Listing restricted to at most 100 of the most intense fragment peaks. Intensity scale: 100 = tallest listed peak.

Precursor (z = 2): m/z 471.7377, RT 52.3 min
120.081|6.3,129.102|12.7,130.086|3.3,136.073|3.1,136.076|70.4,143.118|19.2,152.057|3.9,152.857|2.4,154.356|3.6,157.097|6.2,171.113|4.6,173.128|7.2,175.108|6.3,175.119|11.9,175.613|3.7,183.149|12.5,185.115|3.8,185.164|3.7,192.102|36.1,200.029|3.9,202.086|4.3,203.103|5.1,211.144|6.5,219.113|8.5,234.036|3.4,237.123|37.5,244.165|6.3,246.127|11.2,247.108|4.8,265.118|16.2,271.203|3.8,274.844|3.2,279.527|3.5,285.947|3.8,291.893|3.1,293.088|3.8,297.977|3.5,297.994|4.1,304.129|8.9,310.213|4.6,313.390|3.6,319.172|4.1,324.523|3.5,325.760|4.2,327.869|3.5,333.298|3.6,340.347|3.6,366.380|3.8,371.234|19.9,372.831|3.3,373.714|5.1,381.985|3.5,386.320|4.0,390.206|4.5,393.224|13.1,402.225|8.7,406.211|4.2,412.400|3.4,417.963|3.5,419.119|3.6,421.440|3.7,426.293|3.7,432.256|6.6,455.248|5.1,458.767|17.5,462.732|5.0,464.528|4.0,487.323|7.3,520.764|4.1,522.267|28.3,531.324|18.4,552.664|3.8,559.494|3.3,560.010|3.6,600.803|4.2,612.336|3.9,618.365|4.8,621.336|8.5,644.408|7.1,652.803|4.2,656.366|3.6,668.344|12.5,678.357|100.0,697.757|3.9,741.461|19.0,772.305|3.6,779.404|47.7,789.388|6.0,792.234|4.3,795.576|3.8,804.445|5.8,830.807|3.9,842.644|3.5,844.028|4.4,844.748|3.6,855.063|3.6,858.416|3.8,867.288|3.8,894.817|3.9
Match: YTGVEFAR (firm)
Formula: C43H63N11O13
Error: +0.2 ppm
Matched intensity: 45%
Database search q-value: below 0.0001
From protein: Uridine kinase (CHLRE_16g681850v5, A0A2K3CV13)
Species: Chlamydomonas reinhardtii
Precursor neutral mass: 941.461 Da
Fragment assignments: 175.119 [y1], 393.224 [y3], 522.267 [y4], 621.336 [y5], 678.357 [y6], 779.404 [y7], 390.206 [y7^2+], 265.118 [b2], 247.108 [b2-H2O], 304.129 [b3-H2O], 237.123 [a2], 462.732 [parent-H2O^2+], 129.102 [int(GV-CO)], 157.097 [int(GV)], 219.113 [int(FA)], 120.081 [immonium F], 136.076 [immonium Y]

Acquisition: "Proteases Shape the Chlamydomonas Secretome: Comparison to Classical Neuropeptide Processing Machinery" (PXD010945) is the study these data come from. This one is from Chlamydomonas reinhardtii. Sample conditions: material: soluble secretome of mating gametes; extract: SDS-PAGE gel slice, tryptic digest. Enzyme: trypsin. Measurements were performed with Orbitrap Fusion as the instrument.